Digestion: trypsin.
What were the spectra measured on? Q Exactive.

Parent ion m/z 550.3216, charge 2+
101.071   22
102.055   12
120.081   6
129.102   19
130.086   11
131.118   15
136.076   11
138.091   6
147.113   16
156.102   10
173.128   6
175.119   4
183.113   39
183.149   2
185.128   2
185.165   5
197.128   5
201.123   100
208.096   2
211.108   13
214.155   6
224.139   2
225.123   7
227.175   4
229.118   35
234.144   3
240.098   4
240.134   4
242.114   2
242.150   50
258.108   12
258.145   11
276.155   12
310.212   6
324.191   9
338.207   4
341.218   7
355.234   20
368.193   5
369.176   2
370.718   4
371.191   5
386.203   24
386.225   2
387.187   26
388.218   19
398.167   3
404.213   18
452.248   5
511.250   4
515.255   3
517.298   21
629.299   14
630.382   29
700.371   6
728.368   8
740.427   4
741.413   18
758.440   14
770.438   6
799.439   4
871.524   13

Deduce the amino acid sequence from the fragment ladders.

The 2+ precursor ion, m/z 550.3216, has neutral mass 1098.629 Da.

y series, reading in from the C-terminus, initial value water plus a proton (19.018):
y1 147.113: +128.095 = K
y2 276.155: +129.042 = E
y3 404.213: +128.058 = Q
y4 517.298: +113.085 = L/I
y5 630.382: +113.084 = L/I
y6 758.440: +128.058 = Q
y7 871.524: +113.084 = L/I
Going from the last y ion to the whole peptide (MH+): 228.11 = tentatively D + L/I, or E + V, or M + P, order unknown

These singly charged ions give only part of the sequence: [gap 228.11]LQLLQEK. Each L may be isoleucine.

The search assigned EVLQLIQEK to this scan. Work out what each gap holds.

EV weighs 228.111, for the gap of 228.11.
Peptide mass: 1098.628 Da (calculated).

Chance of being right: 99%
Annotated peaks: 201.123: a2 | 242.150: int. LQ | 229.118: b2 | 630.382: y5 | 387.187: y3-17 | 386.203: y3-18 | 101.071: imm(Q) | 517.298: y4 | 355.234: int. LQL | 129.102: y1-18 | 741.413: y6-17 | 404.213: y3 | 147.113: y1 | 758.440: y6 | 211.108: b2-18 | 871.524: y7 | 276.155: y2 | 102.055: a1 | 258.108: int. QE | 130.086: y1-17 | 258.145: y2-18 | 324.191: b3-18 | 341.218: int. VLQ | 214.155: int. LQ-28 | 452.248: b4-18 | 371.191: int. IQE | 740.427: y6-18 | 240.098: int. QE-18 | 370.718: y6-18^2 | 227.175: int. LI